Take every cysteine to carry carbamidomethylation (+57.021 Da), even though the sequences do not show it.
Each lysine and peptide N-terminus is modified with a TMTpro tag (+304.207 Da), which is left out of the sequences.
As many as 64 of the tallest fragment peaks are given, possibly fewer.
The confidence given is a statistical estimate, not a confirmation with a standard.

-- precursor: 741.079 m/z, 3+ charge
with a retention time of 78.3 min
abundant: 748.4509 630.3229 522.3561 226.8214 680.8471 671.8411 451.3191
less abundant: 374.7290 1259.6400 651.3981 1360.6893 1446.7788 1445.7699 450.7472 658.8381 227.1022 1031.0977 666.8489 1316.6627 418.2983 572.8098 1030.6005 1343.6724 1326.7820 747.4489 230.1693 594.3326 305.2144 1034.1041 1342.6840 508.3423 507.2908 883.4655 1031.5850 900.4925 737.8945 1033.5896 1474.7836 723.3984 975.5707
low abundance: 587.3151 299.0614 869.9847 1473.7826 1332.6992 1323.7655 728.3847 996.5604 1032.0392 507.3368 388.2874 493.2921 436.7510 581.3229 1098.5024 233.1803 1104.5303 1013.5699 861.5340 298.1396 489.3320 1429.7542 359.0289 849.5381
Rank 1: RFYEIMDTIPEAK, probability 99%
Chemical formula: C89[13C]14H163N19[15N]4O28S; Monoisotopic mass: 2220.2110 Da; Bonds covered: 9 of 12; Organism: Bdellovibrio bacteriovorus; Precursor neutral mass: 2220.215 Da
Ion assignments: y4 748.4509 | b7++ 630.3229 | y2 522.3561 | b8++ 680.8471 | b8-H2O++ 671.8411 | y1 451.3191 | y4++ 374.7290 | b7 1259.6400 | y3 651.3981 | b8 1360.6893 | a9 M+1 1446.7788 | a9 1445.7699 | b4++ 450.7472 | int PE 227.1022 | b6++ 572.8098 | tag ion 305.2144 | b8-H2O 1342.6840 | b5++ 507.2908 | b4-NH3 883.4655 | b4 900.4925 | b9 M+1 1474.7836 | b9 1473.7826 | a8 1332.6992 | b9-H2O++ 728.3847 | b5 1013.5699 | y5 861.5340 | int PEA 298.1396

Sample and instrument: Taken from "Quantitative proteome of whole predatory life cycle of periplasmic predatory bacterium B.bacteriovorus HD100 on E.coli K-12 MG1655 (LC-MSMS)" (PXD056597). Origin (species): Bdellovibrio bacteriovorus HD100. Experimental condition: strain: HD100 and K-12 MG1655; material: cell pellet; genotype: wild type; medium: Ca/HEPES buffer. Enzymatic digestion was performed using trypsin. The instrument was Orbitrap Fusion Lumos.